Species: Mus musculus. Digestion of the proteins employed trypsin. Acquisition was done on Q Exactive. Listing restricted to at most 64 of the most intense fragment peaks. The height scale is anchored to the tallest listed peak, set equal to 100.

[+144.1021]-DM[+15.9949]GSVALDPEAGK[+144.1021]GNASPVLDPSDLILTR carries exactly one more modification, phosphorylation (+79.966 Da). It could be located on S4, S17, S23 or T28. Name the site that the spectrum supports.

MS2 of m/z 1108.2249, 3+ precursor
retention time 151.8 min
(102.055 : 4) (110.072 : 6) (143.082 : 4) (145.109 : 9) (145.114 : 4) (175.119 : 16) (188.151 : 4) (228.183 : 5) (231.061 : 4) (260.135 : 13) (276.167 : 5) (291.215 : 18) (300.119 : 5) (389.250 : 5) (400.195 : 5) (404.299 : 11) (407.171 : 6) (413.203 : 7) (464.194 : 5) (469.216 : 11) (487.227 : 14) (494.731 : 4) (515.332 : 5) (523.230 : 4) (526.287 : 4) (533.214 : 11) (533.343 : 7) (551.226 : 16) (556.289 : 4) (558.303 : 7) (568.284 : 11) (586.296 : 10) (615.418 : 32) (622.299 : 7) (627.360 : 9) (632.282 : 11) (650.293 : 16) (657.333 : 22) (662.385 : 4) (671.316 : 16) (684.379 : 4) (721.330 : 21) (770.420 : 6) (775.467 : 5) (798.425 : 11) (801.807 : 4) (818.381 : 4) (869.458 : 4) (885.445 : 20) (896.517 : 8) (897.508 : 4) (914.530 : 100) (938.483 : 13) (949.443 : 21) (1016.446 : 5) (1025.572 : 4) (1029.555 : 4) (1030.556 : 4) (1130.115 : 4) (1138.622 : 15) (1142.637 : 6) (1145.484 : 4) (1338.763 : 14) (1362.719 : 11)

Placement on S17 fits y(8) at 914.530, y(10) at 1142.637 and y(12) at 1338.763; placement on S23 does not. S17 accounts for y(5) at 615.418, y(8) at 914.530 and y(12) at 1338.763, which T28 cannot do. Checked against b(4) at 551.226, b(5) at 650.293 and b(6) at 721.330: S17 fits, no fit for S4. The peptide is [+144.1021]-DM[+15.9949]GSVALDPEAGK[+144.1021]GNAS[+79.9663]PVLDPSDLILTR, with the modification on S17.

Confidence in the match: 99%
Peaks accounted for: y(8) = 914.530, y(5) = 615.418, b(6)-CH4SO = 657.333, b(6) = 721.330, b(8) = 949.443, b(8)-CH4SO = 885.445, y(1) = 175.119, b(4) = 551.226, b(5) = 650.293, y(21)-H3PO4++ = 1138.622, y(12) = 1338.763, b(4)-CH4SO = 487.227, b(1) = 260.135, b(5)-H2O = 632.282, b(4)-H2O = 533.214, b(5)-CH4SO = 586.296, cleaved tag = 145.109, internal-PEAGK[+144.1021] = 627.360, y(8)-H2O = 896.517, a(5) = 622.299, internal-LDPS = 413.203, b(2) = 407.171, y(10) = 1142.637, b(7)-CH4SO = 770.420, y(2) = 276.167, internal-DPS = 300.119, b(3)-CH4SO = 400.195, y(3) = 389.250, b(3) = 464.194, y(9) iso1 = 1030.556, a(4) = 523.230, internal-PSDLI = 526.287, y(9) = 1029.555, imm E = 102.055, y(19)-H3PO4++ = 1025.572, y(8)-NH3 = 897.508, internal-PEAGK[+144.1021]G = 684.379